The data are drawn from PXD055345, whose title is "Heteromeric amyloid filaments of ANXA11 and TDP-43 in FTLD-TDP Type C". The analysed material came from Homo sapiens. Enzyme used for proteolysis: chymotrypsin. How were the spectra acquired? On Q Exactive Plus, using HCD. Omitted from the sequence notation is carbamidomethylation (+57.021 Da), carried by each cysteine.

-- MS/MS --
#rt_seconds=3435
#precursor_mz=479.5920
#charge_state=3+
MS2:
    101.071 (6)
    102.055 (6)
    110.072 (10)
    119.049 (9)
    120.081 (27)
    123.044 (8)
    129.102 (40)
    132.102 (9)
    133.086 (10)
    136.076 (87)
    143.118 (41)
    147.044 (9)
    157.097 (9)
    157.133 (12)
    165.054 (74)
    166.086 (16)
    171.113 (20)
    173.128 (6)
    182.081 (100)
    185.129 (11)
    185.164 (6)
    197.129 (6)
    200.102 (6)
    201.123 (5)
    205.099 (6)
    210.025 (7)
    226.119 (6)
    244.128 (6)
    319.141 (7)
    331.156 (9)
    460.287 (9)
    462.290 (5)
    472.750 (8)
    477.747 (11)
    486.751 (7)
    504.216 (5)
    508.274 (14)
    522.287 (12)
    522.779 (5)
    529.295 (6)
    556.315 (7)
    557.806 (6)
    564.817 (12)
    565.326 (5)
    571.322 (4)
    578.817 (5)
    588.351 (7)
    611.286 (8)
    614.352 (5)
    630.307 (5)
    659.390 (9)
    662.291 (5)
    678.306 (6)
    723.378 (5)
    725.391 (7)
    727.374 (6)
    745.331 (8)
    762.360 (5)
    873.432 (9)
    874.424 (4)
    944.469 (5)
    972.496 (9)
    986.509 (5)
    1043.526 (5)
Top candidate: GLDKSEDKVIAVY
Chance of being right: 99%
Modified residues: none
Chemical formula: C64H105N15O22
Calculated mass: 1435.7559 Da
Matched intensity: 38%
Bonds covered: 7 of 12
Protein: Stress-70 protein, mitochondrial (HSPA9, P38646)
Taxon: Homo sapiens
Precursor neutral mass: 1435.754 Da
Peak assignments: 102.06 [immonium E], 136.08 [immonium Y], 143.12 [a2], 171.11 [b2], 182.08 [y1], 477.75 [b9-H2O(2+)], 486.75 [b9(2+)], 578.82 [b11(2+)], 630.31 [b6], 745.33 [b7], 873.43 [b8], 972.50 [b9]